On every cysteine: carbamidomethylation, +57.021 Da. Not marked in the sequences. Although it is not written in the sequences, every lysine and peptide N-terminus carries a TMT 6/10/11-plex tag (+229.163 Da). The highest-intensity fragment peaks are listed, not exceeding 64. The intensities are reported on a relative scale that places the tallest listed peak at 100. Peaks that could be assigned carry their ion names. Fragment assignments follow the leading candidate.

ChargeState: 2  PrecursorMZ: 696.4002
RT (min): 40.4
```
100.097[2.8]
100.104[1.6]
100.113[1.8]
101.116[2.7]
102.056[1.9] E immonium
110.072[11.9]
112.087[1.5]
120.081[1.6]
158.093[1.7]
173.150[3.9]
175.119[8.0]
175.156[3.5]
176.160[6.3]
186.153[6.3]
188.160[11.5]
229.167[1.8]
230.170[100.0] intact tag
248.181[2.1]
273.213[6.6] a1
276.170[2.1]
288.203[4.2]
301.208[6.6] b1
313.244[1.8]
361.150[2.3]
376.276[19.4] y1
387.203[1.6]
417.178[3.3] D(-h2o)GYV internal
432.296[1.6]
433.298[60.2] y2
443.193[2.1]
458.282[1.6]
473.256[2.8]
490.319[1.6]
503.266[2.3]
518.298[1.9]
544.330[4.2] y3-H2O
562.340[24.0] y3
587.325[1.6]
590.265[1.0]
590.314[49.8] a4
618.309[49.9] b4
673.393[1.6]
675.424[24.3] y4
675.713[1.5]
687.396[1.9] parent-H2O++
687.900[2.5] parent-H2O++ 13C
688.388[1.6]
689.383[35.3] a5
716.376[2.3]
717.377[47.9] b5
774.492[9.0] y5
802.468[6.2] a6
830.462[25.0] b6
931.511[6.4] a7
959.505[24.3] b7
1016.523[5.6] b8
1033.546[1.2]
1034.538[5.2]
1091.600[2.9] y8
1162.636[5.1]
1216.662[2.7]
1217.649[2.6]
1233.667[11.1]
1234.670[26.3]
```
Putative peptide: AD(-h2o)GYVLEGK
Certainty: about even, 60%
Not ruled out: none of these - about even, 40%

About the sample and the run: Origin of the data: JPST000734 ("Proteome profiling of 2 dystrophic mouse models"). In terms of species, the sample is from Mus musculus. Cleavage enzyme: trypsin. Setup: Q Exactive, HCD.